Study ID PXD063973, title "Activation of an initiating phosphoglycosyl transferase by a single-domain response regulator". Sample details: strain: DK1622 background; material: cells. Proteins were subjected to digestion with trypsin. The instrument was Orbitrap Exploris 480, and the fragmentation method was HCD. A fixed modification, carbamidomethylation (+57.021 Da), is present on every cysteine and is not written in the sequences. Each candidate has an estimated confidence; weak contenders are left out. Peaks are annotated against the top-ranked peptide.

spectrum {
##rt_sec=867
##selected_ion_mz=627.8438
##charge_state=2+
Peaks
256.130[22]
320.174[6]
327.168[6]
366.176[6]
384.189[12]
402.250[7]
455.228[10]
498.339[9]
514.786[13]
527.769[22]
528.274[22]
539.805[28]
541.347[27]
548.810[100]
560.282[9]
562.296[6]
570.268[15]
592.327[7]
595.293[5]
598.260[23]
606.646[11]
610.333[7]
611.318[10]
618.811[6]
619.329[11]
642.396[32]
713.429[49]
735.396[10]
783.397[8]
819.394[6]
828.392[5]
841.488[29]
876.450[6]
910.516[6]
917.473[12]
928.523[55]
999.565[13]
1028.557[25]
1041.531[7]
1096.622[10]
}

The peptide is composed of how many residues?
13 residues in total.

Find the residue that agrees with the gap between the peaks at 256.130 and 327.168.
For a gap of 71.038, the match is alanine (A), with residue mass 71.037.

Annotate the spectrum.
| m/z | ion |
|---|---|
| 541.347 | y5 |
| 642.396 | y6 |
| 713.429 | y7 |
| 841.488 | y8 |
| 928.523 | y9 |
| 999.565 | y10 |
| 1096.622 | y11 |
| 548.810 | y11²⁺ |
| 592.327 | y12²⁺ |
| 256.130 | b3 |
| 327.168 | b4 |
| 910.516 | y9-H2O |
| 539.805 | y11-H2O²⁺ |
| 619.329 | parent-NH3²⁺ |
| 384.189 | int(PASQ) |
| 455.228 | int(PASQA) |

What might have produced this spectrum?
ASPASQATPVAVR
Assignment confidence: very high, 99%

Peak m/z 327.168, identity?
m/z 327.168 is identified as b4, representing the first 4 residues (ASPA), charge 1+.

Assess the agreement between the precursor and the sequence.
theoretical_mz=627.8437; error=+0.2 ppm.